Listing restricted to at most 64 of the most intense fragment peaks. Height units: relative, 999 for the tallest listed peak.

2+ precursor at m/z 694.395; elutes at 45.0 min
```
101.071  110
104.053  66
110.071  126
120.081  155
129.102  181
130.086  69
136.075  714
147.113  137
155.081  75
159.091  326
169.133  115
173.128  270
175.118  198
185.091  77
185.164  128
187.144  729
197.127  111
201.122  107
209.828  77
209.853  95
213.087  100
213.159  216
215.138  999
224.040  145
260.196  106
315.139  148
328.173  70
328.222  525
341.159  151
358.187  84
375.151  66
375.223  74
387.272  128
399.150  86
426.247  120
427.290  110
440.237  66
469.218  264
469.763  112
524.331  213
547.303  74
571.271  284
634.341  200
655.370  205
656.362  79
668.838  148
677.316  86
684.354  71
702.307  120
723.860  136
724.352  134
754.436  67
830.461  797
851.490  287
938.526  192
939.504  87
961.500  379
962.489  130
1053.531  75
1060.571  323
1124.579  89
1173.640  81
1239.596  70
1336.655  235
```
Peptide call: TLIVMPVSTADIK - 0.99
Modifications: none
Intensity explained: 44%
Cleavages seen: 9 of 12
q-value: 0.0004
Observed mass: 1386.775 Da
Residues whose order the peaks leave open: T1-L2, P6-V7, T9-A10
Interpreted peaks: 147.11 is y1; 260.20 is y2; 375.22 is y3; 547.30 is y5; 634.34 is y6; 830.46 is y8; 961.50 is y9; 1060.57 is y10; 215.14 is b2; 328.22 is b3; 427.29 is b4; 129.10 is y1-H2O; 130.09 is y1-NH3; 197.13 is b2-H2O; 187.14 is a2; 375.15 is int. STAD; 571.27 is int. PVSTAD; 104.05 is immonium M
Likely co-fragmented peptide: GGYPGWQPDADSPVMHLVR [z=3] - 175.12 is y1; 387.27 is y3; 524.33 is y4; 655.37 is y5; 754.44 is y6; 851.49 is y7; 938.53 is y8; 1124.58 is y10

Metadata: Protein digestion was performed with trypsin. Measured on Q Exactive HF.